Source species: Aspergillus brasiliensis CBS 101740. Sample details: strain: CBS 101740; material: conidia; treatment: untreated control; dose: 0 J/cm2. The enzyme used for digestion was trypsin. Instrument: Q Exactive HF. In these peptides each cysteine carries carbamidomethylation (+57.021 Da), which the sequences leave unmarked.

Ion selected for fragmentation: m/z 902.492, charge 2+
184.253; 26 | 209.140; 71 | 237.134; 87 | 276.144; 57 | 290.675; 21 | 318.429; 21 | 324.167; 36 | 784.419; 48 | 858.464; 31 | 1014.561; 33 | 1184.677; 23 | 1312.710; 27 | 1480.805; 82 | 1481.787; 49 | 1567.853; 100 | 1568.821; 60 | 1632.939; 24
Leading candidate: HVSPAGAAVGVPLSEKER - 0.90
Cleavages seen: 6 of 17 | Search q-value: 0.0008 | Protein match: MGS-like domain-containing protein (ASPBRDRAFT_44222, A0A1L9UI06) | Species: Aspergillus brasiliensis | Order taken from the database: H1-V2, P4-A5, G6-A7, A8-V9, G10-V11, P12-R18
Ions assigned: 1567.853 (y16), 237.134 (b2), 1480.805 (y15), 209.140 (a2), 784.419 (y16²⁺), 324.167 (b3), 1014.561 (y9), 858.464 (y7), 1312.710 (y13), 1184.677 (y11)